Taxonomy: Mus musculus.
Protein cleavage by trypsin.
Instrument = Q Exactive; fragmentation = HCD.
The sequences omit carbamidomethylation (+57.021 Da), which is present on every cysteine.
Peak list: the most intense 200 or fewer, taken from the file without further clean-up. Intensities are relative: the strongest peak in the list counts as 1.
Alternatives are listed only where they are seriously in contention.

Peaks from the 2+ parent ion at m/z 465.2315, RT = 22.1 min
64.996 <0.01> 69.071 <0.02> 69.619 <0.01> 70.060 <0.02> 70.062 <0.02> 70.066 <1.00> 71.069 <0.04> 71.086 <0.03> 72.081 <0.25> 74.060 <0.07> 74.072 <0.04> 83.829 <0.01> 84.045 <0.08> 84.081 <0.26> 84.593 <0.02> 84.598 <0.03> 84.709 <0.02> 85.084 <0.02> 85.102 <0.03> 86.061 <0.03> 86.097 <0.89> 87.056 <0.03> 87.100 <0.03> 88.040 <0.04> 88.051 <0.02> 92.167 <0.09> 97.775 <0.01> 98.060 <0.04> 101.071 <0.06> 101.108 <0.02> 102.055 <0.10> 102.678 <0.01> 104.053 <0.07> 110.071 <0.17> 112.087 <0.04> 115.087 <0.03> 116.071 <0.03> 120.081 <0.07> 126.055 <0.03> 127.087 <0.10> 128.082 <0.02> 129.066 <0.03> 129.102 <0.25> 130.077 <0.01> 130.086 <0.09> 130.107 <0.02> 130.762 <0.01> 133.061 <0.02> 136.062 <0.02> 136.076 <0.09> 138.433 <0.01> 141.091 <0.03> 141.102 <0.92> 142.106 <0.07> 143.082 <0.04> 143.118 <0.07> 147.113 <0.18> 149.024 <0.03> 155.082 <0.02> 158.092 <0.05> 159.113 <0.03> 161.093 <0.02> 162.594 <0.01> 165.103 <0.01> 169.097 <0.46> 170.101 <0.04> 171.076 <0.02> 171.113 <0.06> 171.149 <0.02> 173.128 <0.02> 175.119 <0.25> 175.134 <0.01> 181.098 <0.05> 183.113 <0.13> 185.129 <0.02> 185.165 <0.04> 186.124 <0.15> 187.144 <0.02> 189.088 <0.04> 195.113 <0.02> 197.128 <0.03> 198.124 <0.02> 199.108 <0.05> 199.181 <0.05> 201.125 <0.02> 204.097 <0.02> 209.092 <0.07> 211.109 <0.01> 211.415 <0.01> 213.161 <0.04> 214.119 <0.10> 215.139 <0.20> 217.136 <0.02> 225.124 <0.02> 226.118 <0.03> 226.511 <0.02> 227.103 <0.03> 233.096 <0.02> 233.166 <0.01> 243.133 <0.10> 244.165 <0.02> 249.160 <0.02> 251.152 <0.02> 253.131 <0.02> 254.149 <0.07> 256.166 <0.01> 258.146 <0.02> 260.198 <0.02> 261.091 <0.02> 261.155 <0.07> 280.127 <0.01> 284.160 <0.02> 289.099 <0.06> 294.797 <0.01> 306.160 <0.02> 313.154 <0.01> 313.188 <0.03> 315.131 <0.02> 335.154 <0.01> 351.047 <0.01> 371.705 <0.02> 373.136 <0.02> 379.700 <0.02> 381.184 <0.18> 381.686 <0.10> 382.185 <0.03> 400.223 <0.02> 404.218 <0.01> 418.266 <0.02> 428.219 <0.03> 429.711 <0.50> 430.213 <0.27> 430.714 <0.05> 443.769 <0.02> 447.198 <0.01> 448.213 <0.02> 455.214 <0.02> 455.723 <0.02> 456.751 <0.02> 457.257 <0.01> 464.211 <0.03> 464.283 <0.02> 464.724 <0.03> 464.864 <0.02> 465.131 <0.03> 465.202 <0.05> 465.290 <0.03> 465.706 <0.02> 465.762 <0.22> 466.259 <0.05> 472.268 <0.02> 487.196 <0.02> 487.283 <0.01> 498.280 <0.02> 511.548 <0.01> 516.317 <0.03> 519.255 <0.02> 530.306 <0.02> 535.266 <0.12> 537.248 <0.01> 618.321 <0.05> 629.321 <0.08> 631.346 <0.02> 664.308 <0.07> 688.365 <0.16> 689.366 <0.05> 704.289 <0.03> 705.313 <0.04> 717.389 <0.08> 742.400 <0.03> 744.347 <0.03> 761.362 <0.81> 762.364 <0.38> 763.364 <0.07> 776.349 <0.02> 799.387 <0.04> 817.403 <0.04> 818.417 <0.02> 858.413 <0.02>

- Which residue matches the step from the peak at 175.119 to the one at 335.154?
  Here the gap is 160.035, a match for cysteine (C) with carbamidomethylation with its residue mass of 160.031.

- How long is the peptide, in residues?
  Residues: 8.

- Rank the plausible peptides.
  APPESLCR
Est. probability: 98%
Could also be: none

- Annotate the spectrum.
  - y1, 175.119
- y2, 335.154
- y4, 535.266
- y5, 664.308
- y6, 761.362
- y6^2, 381.184
- y7, 858.413
- y7^2, 429.711
- b2, 169.097
- y1-NH3, 158.092
- a2, 141.102
- internal SL-CO, 173.128
- internal SL-H2O, 183.113
- internal PP, 195.113
- internal PE-CO, 199.108
- internal SL, 201.125
- internal PE-H2O, 209.092
- internal PE, 227.103
- immonium P, 70.066
- immonium E-H2O, 84.045
- immonium L/I, 86.097
- immonium E, 102.055
- immonium R-NH3, 112.087
- immonium P isotope, 71.069
- immonium L/I isotope, 87.100
- a2 isotope, 142.106
- b2 isotope, 170.101
- y6^2 isotope, 381.686
- y6^2 2nd isotope, 382.185
- y7^2 isotope, 430.213
- y7^2 2nd isotope, 430.714
- y6 isotope, 762.364
- y6 2nd isotope, 763.364